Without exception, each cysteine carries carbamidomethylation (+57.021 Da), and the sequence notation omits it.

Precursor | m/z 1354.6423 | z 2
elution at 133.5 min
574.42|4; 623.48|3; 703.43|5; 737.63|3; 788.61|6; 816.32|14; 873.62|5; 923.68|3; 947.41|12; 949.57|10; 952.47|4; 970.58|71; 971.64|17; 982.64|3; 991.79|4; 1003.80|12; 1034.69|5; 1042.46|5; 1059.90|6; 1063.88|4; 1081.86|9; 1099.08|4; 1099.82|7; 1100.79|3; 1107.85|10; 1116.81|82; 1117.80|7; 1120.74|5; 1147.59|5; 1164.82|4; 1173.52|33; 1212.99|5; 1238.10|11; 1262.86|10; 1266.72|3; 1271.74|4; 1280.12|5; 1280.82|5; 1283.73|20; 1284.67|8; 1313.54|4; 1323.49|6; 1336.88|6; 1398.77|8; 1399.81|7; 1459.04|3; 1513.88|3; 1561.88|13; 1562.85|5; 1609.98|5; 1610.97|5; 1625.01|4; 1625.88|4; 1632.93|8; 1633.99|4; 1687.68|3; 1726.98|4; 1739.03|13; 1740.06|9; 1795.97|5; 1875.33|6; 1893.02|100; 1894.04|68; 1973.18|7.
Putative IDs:
1. AYELPELPYAYDALEPHIDKETM, 99%
PTMs: none | Calculated monoisotopic mass: 2707.2727 Da | Precursor mass error: -1.0 ppm | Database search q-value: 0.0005 | From protein: Superoxide dismutase [Mn] (sodA, P54375) | Residues: 2-24 | Protein's organism: Bacillus subtilis | Neutral mass: 2707.270 Da | Cleavage: one end was not made by the enzyme
Fragment ions: 1893.02 y16, 1116.81 y19(2+), 970.58 y8, 1894.04 y16 13C, 1173.52 y20(2+), 1283.73 y11, 971.64 y8 13C, 1561.88 y13, 1739.03 b15, 1003.80 y17(2+), 947.41 y16(2+), 1107.85 y19-H2O(2+), 1740.06 b15 13C, 1284.67 y11 13C, 1632.93 y14, 1398.77 y12, 1399.81 y12 13C, 1973.18 b17, 788.61 a7, 1562.85 y13 13C, 1147.59 b10, 1609.98 b14, 873.62 y7, 1610.97 b14 13C, 703.43 b6, 1795.97 y15, 574.42 b5, 1633.99 y14 13C, 1266.72 y11-NH3, 623.48 y5

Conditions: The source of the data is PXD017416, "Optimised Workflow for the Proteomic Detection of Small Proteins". This one is from Bacillus subtilis subsp. subtilis str. 168. The sample: strain: 168 trp+; material: cells; extract: trypsin digest; method: LTQ Orbitrap Elite, CID. The protein sample was treated with trypsin for digestion. Spectra were acquired by CID fragmentation. Fragments were measured at unit resolution, so match them within 0.5 m/z.